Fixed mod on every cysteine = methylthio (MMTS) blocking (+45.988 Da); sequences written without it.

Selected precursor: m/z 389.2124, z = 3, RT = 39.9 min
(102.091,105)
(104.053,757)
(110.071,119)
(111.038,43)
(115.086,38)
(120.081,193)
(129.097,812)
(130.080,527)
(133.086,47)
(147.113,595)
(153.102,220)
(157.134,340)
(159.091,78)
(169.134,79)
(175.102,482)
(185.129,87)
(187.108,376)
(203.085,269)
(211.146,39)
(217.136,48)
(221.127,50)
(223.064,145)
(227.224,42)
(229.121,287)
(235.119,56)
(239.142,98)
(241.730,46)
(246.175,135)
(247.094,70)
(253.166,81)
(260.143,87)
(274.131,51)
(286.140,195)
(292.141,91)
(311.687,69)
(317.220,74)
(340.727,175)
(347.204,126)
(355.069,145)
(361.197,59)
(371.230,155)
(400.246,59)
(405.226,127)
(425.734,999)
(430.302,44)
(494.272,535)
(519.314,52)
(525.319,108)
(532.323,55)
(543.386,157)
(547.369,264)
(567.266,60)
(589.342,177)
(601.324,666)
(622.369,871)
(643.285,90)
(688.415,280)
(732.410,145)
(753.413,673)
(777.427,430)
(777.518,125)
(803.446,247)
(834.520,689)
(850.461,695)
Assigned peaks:
104.053 → imm(M)
120.081 → imm(F)
203.085 → b2
311.687 → y5^2
347.204 → y3
425.734 → y7^2
494.272 → y4
622.369 → y5
753.413 → y6
850.461 → y7
Hits:
1. MAIPMKFTAR (99%)
Mods: none
Molecular formula: C52H88N14O12S2
Theoretical neutral mass: 1164.6148 Da
Backbone bonds with an ion: 6 of 9
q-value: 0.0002
From protein: Vitellogenin (EOD39_12989, A0A662YPP2)
Order not fixed by the main ion series: M1-A2, T8-R10

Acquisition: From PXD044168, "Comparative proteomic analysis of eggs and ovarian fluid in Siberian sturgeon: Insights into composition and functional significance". The sample is from Acipenser baerii. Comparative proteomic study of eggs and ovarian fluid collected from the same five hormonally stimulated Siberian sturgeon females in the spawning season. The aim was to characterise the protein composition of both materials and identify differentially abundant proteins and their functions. Protein cleavage by trypsin. Recorded on Orbitrap Exploris 480.